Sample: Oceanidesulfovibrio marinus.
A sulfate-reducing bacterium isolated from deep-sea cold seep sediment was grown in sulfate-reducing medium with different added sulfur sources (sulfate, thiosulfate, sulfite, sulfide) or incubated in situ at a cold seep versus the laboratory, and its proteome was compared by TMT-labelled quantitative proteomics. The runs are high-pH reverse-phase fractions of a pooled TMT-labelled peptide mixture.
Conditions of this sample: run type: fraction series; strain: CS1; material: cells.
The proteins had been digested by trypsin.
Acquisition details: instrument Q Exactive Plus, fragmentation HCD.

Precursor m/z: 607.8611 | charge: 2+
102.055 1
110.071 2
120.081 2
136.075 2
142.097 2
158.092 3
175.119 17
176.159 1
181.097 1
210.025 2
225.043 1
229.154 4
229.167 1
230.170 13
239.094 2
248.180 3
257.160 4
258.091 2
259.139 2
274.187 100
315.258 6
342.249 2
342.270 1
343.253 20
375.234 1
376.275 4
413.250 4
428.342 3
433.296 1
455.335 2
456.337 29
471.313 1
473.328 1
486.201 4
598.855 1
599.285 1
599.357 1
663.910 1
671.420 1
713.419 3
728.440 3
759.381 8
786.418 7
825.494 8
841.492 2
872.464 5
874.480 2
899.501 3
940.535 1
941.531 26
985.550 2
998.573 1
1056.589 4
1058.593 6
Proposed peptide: [TMT6plex]-IIPC[Carbamidomethyl]LDVR
Confidence: high, 90%
Modified residues: a TMT 6/10/11-plex tag on the N-terminus and carbamidomethylation on C4; Matched intensity: 74%; Backbone bonds with an ion: 5 of 7; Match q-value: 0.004; From protein: Imidazole glycerol phosphate synthase subunit HisF (hisF, A0ABX6NIH8); Observed mass: 1213.708 Da
Matched peaks:
mz,ion
158.092,y1-NH3
175.119,y1
230.170,whole tag
257.160,y2-NH3
258.091,int PC[Carbamidomethyl]
274.187,y2
315.258,a1
343.253,b1
428.342,a2
456.337,b2
486.201,int PC[Carbamidomethyl]LD
598.855,precursor-H2O++
599.357,precursor-H2O++ isotope
713.419,b4
759.381,y6
872.464,y7
941.531,b6